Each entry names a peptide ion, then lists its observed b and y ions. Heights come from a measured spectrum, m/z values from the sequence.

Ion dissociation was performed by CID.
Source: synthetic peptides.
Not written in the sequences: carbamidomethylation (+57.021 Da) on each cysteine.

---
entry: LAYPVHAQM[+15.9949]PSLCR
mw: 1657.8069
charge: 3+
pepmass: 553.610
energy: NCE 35
mz: [168.08, 175.12, 185.13, 224.62, 268.14, 316.66, 335.15, 341.19, 348.19, 390.18, 440.74, 445.24, 448.23, 454.21, 489.73, 514.26, 535.27, 544.31, 606.30, 607.79, 632.32, 656.32, 662.84, 681.37, 752.41, 773.37, 779.35, 880.47, 907.41, 1027.50, 1115.51]
intensity: [1, 1, 11, 1, 1, 2, 1, 1, 9, 2, 1, 1, 1, 1, 1, 10, 4, 8, 1, 3, 10, 100, 1, 1, 1, 29, 2, 1, 1, 1, 1]
annotation: ["y2²⁺", "y1", "b2", "y3²⁺", "y4²⁺", "y5²⁺", "y2", "b6²⁺", "b3", "y6²⁺", "b8²⁺", "b4", "y3", "y7²⁺", "y8²⁺", "b9²⁺", "y4", "b5", "b11²⁺", "y10²⁺", "y5", "y11²⁺", "b12²⁺", "b6", "b7", "y13²⁺", "y6", "b8", "y7", "b9", "y9"]

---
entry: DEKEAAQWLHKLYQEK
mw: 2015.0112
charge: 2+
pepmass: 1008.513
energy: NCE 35
mz: [373.17, 404.21, 479.72, 502.21, 536.26, 567.28, 573.25, 644.29, 668.84, 680.36, 722.39, 725.38, 757.91, 772.35, 806.91, 808.46, 822.43, 870.94, 886.48, 935.46, 945.52, 951.00, 958.43, 1058.60, 1071.51, 1208.57, 1244.68, 1336.66, 1372.74, 1443.77, 1449.75, 1514.81, 1612.81, 1643.85, 1740.87, 1771.95, 1869.91]
intensity: [2, 5, 1, 8, 1, 23, 5, 8, 2, 28, 2, 3, 10, 7, 9, 35, 17, 33, 50, 82, 58, 100, 10, 32, 18, 36, 37, 27, 14, 19, 19, 19, 24, 5, 4, 1, 1]
annotation: ["b3", "y3", "b8²⁺", "b4", "b9²⁺", "y4", "b5", "b6", "b11²⁺", "y5", "y11²⁺", "b12²⁺", "y12²⁺", "b7", "b13²⁺", "y6", "y13²⁺", "b14²⁺", "y14²⁺", "b15²⁺", "y7", "y15²⁺", "b8", "y8", "b9", "b10", "y9", "b11", "y10", "y11", "b12", "y12", "b13", "y13", "b14", "y14", "b15"]

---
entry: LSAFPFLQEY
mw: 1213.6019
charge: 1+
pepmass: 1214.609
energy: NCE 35
mz: [419.23, 439.18, 516.28, 552.27, 663.35, 699.33, 776.43, 796.39, 904.49, 943.46, 1014.49, 1033.54]
intensity: [2, 2, 2, 3, 8, 1, 20, 100, 18, 24, 4, 29]
annotation: ["b4", "y3", "b5", "y4", "b6", "y5", "b7", "y6", "b8", "y7", "y8", "b9"]

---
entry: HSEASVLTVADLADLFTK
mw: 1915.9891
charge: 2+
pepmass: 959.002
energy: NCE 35
mz: [354.14, 395.23, 425.18, 497.27, 498.26, 508.31, 512.21, 597.32, 611.28, 612.32, 623.34, 647.84, 694.38, 703.40, 705.35, 724.36, 761.89, 782.44, 807.46, 825.41, 835.43, 890.47, 922.49, 924.48, 993.53, 995.52, 1092.59, 1110.54, 1193.64, 1223.63, 1294.66, 1306.73, 1405.79, 1409.69, 1492.83, 1522.77, 1563.86, 1669.84, 1692.91, 1770.89, 1779.94]
intensity: [4, 18, 14, 1, 5, 37, 12, 3, 28, 11, 22, 2, 26, 2, 7, 50, 3, 6, 70, 31, 2, 43, 53, 56, 100, 35, 56, 42, 81, 18, 19, 92, 18, 27, 23, 14, 18, 9, 20, 6, 7]
annotation: ["b3", "y3", "b4", "y9²⁺", "b10²⁺", "y4", "b5", "y11²⁺", "b6", "b12²⁺", "y5", "b13²⁺", "y6", "y13²⁺", "b14²⁺", "b7", "b15²⁺", "y15²⁺", "y7", "b8", "b16²⁺", "y17²⁺", "y8", "b9", "y9", "b10", "y10", "b11", "y11", "b12", "b13", "y12", "y13", "b14", "y14", "b15", "y15", "b16", "y16", "b17", "y17"]

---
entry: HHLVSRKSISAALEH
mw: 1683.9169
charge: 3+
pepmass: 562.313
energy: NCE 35
mz: [235.12, 244.14, 275.13, 285.12, 314.16, 365.71, 388.21, 398.20, 414.22, 429.76, 469.24, 473.27, 478.26, 487.28, 529.81, 540.28, 556.31, 573.33, 574.31, 599.83, 608.85, 627.31, 644.37, 649.36, 700.91, 705.91, 740.39, 765.43, 774.44, 827.43, 858.51, 945.54, 955.52, 1058.62, 1111.62]
intensity: [1, 1, 27, 3, 2, 3, 3, 2, 1, 6, 7, 3, 2, 4, 12, 11, 3, 2, 1, 8, 5, 6, 8, 32, 20, 67, 2, 100, 37, 3, 1, 1, 1, 1, 1]
annotation: ["y4²⁺", "b4²⁺", "b2", "y2", "y6²⁺", "b6²⁺", "b3", "y3", "y8²⁺", "b7²⁺", "y4", "b8²⁺", "y9²⁺", "b4", "b9²⁺", "y5", "y10²⁺", "b10²⁺", "b5", "y11²⁺", "b11²⁺", "y6", "b12²⁺", "y12²⁺", "b13²⁺", "y13²⁺", "y7", "b14²⁺", "y14²⁺", "y8", "b7", "b8", "y9", "b9", "y10"]

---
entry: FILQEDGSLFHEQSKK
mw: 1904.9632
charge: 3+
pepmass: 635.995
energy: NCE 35
mz: [261.16, 275.21, 310.17, 362.24, 374.24, 378.70, 452.24, 490.30, 502.30, 508.78, 552.30, 580.81, 619.34, 644.32, 702.84, 708.84, 746.37, 756.40, 766.87, 772.87, 803.39, 816.39, 823.41, 879.95, 880.44, 890.43, 903.47, 1003.51, 1016.55, 1103.58, 1150.58, 1160.61, 1275.63, 1404.68, 1416.68, 1544.74, 1631.77]
intensity: [14, 1, 1, 1, 3, 1, 1, 1, 2, 1, 1, 3, 1, 1, 14, 1, 1, 1, 35, 1, 1, 1, 100, 6, 6, 1, 1, 1, 1, 1, 1, 1, 1, 1, 1, 1, 1]
annotation: ["b2", "y2", "y5²⁺", "y3", "b3", "y6²⁺", "y7²⁺", "y4", "b4", "y8²⁺", "y9²⁺", "y10²⁺", "y5", "b11²⁺", "y12²⁺", "b12²⁺", "b6", "y6", "y13²⁺", "b13²⁺", "b7", "b14²⁺", "y14²⁺", "y15²⁺", "b15²⁺", "b8", "y7", "b9", "y8", "y9", "b10", "y10", "y11", "y12", "b12", "b13", "b14"]